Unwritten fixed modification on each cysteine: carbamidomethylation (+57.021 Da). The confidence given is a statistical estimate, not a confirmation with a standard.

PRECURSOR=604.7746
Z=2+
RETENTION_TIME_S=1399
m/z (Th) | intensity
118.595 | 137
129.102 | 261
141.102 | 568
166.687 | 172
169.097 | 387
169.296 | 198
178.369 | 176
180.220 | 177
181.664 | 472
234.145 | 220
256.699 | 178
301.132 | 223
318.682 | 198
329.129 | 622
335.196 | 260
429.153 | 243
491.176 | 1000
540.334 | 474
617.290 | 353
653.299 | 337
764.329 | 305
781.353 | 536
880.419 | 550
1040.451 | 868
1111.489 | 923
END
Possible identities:
#1 PACVQCSATSK | 0.99
Matched intensity: 62%
Bond coverage: 7 of 10
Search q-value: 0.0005
Species: Mycobacterium tuberculosis
Measured neutral mass: 1207.535 Da
Marked peaks: 1111.489 [y10]; 1040.451 [y9]; 329.129 [b3]; 141.102 [a2]; 880.419 [y8]; 781.353 [y7]; 169.097 [b2]; 653.299 [y6]; 764.329 [y7-NH3]; 129.102 [y1-H2O]; 335.196 [y3]; 301.132 [a3]; 234.145 [y2]

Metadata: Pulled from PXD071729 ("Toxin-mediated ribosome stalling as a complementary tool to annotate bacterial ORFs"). The sample comes from Mycobacterium tuberculosis H37Rv. Protease for the digest: trypsin. Recorded on Orbitrap Eclipse.